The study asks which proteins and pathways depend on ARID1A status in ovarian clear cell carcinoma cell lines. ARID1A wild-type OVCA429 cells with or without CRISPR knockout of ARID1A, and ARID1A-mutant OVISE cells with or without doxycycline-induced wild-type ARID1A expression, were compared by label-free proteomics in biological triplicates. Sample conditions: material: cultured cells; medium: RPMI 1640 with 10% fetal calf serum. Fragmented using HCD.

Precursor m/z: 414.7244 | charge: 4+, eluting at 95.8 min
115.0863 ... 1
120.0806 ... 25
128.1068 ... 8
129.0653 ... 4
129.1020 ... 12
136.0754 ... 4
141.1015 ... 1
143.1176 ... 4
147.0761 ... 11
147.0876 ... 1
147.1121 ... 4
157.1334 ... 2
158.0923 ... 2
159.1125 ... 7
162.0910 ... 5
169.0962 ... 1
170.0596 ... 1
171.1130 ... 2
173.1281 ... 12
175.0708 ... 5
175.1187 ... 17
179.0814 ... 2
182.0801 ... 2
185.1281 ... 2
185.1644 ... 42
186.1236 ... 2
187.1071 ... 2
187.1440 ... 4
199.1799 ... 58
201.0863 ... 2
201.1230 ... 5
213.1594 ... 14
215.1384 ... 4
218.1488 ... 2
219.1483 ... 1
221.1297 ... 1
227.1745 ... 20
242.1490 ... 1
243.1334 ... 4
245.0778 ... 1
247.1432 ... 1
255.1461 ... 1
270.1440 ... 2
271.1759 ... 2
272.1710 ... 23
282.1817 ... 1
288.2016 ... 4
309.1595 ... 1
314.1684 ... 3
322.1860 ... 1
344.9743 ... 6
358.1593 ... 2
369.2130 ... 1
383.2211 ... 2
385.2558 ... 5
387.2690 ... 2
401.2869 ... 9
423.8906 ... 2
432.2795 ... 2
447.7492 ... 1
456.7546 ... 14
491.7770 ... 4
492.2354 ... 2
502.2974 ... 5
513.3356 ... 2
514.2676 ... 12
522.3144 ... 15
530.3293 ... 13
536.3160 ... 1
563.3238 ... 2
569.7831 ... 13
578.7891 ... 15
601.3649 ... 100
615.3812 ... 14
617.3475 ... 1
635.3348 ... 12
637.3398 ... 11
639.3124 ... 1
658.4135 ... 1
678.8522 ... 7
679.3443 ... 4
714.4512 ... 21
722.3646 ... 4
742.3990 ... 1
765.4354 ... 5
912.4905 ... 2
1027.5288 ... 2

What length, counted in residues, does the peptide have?
It has 14 residues.

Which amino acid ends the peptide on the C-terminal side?
Arginine, i.e. R.

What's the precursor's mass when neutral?
With 1.00728 as the proton mass, (m/z − 1.00728) × 4 = 1654.868 Da.

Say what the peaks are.
| m/z | ion |
|---|---|
| 175.1187 | y1 |
| 272.1710 | y2 |
| 385.2558 | y3 |
| 522.3144 | y4 |
| 637.3398 | y5 |
| 765.4354 | y6 |
| 383.2211 | y6²⁺ |
| 456.7546 | y7²⁺ |
| 1027.5288 | y8 |
| 514.2676 | y8²⁺ |
| 578.7891 | y9²⁺ |
| 635.3348 | y10²⁺ |
| 423.8906 | y10³⁺ |
| 678.8522 | y11²⁺ |
| 722.3646 | y12²⁺ |
| 213.1594 | b2 |
| 158.0923 | y1-NH3 |
| 255.1461 | y2-NH3 |
| 447.7492 | y7-H2O²⁺ |
| 569.7831 | y9-H2O²⁺ |
| 282.1817 | b3-H2O |
| 369.2130 | b4-H2O |
| 185.1644 | a2 |
| 358.1593 | IED internal |
| 120.0806 | imm. F |

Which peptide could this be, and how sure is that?
1) LVSSIEDFKDHIPR | almost certain, 99%

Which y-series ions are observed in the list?
y1, y2, y3, y4, y5, y6, y7, y8, y9, y10, y11 and y12.

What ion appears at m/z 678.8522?
Peak m/z 678.8522 -> y11²⁺: the last 11 residues (SIEDFKDHIPR), charge 2+.

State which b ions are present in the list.
b2.